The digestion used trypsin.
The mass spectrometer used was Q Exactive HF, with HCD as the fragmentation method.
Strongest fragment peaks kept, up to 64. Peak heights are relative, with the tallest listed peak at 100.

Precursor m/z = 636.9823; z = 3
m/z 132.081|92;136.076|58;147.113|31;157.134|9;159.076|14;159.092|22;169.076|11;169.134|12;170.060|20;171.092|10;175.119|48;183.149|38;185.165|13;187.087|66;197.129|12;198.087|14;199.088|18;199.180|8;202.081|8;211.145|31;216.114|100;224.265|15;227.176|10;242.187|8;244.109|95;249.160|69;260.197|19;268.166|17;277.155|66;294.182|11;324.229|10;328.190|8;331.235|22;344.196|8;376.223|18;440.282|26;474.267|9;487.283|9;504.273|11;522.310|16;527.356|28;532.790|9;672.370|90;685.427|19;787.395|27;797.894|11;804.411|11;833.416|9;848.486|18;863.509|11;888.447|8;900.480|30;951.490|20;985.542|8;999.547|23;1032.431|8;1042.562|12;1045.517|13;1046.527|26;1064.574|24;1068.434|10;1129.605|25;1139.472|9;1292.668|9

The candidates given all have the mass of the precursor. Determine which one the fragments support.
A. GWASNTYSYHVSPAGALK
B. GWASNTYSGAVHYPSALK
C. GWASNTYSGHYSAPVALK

C

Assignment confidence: 0.98
Fragment matches:
ion	m/z
imm(Y)	136.076
y1	147.113
imm(W)	159.092
a2	216.114
y2-H2O	242.187
b2	244.109
y2	260.197
int APV	268.166
y3	331.235
y5	527.356
y7	685.427
y15++	797.894
y16++	833.416
y8	848.486
y9	985.542
y10	1042.562
y11	1129.605
y12	1292.668